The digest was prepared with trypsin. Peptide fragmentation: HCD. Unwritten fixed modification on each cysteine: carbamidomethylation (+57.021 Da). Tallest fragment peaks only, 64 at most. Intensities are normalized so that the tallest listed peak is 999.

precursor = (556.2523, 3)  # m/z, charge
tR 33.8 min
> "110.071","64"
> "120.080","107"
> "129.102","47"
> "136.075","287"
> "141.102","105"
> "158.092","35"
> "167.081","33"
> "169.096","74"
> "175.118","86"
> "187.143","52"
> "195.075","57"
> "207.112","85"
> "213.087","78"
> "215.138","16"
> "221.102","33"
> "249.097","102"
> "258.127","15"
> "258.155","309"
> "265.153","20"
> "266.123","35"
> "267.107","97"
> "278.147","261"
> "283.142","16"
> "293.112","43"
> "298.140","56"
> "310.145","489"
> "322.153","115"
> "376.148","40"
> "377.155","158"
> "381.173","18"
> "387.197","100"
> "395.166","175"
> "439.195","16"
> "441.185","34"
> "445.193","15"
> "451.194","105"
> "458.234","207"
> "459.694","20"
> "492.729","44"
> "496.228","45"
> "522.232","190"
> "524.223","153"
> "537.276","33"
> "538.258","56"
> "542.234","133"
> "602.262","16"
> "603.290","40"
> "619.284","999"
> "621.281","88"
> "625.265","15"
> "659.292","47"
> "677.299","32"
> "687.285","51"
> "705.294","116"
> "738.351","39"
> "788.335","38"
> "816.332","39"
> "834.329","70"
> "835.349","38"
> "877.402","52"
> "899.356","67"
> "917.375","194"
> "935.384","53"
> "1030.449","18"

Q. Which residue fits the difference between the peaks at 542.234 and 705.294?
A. Gap: 163.060 | Match: tyrosine (Y) | Residue mass: 163.063

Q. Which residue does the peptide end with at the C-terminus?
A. That is arginine (R).

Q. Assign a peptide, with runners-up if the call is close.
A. EHQFYETLPAEM[+15.9949]R, 99%

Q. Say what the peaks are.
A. 175.118 is y1+ +R; 322.153 is y2+ +M[+15.9949]; 451.194 is y3+ +E; 522.232 is y4+ +A; 619.284 is y5+ +P; 310.145 is y5++; 267.107 is b2+ +EH; 395.166 is b3+ +Q; 542.234 is b4+ +F; 705.294 is b5+ +Y; 935.384 is b7+ +ET; 158.092 is y1-NH3+; 258.155 is y2-CH4SO+; 387.197 is y3-CH4SO+; 458.234 is y4-CH4SO+; 602.262 is y5-NH3+; 278.147 is y5-CH4SO++; 249.097 is b2-H2O+; 377.155 is b3-H2O+; 524.223 is b4-H2O+; 687.285 is b5-H2O+; 816.332 is b6-H2O+; 917.375 is b7-H2O+; 1030.449 is b8-H2O+; 677.299 is a5+; 141.102 is PA-CO internal; 169.096 is PA internal; 187.143 is TL-CO internal; 215.138 is TL internal; 266.123 is HQ internal; 293.112 is YE internal; 298.140 is PAE internal; 439.195 is QFY internal; 110.071 is Imm-H; 120.080 is Imm-F; 136.075 is Imm-Y

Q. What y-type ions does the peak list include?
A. y1, y2, y3, y4 and y5.